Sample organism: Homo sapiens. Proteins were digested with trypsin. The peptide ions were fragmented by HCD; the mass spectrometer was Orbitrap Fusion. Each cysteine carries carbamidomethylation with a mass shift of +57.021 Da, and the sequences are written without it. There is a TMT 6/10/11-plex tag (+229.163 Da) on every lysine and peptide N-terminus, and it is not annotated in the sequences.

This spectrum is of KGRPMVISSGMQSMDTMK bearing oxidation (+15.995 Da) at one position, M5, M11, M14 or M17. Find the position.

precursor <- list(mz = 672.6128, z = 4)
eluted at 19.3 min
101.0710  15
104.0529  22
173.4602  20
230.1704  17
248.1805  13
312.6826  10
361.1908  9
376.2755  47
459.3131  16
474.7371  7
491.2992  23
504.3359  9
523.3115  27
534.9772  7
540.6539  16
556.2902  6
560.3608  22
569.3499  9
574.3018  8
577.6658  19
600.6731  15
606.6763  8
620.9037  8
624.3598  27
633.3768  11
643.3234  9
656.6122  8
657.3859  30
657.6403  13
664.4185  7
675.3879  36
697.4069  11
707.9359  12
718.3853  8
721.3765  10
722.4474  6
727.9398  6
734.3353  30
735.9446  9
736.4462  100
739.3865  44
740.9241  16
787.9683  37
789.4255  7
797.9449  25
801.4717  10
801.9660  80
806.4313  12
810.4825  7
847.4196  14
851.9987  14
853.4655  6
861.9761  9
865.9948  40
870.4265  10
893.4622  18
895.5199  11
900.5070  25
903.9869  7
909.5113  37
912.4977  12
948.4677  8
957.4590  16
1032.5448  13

With the modification at M17, the peptide reads KGRPMVISSGMQSMDTM(+15.99)K. A fit to y2 at 523.3115, y3 at 624.3598 and y4 at 739.3865 is obtained with M17 and not with M14. The fragment evidence, y4 at 739.3865, b11^2 at 801.9660 and b12^2 at 865.9948, agrees with M17 but not with M11. b10^2 at 736.4462, y4 at 739.3865 and b11^2 at 801.9660 will fit M17 but will not fit M5.

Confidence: 0.99
Peak identities:
immonium Q 101.0710
immonium M 104.0529
whole tag 230.1704
y3^2 312.6826
y4-H2O^2 361.1908
y1 376.2755
y2-CH4SO 459.3131
b10^3 491.2992
y2 523.3115
b11^3 534.9772
y3-CH4SO 560.3608
b12^3 577.6658
b13^3 606.6763
b7^2 620.9037
y3 624.3598
prec-CH4SO^4 656.6122
b8^2 664.4185
y4-CH4SO 675.3879
b9^2 707.9359
y4-H2O 721.3765
b10^2 736.4462
y4 739.3865
b11^2 801.9660
y5-CH4SO 806.4313
b12^2 865.9948
y5 870.4265
y6-CH4SO 893.4622
b13-H2O^2 900.5070
b13^2 909.5113
y6 957.4590
b15^2 1032.5448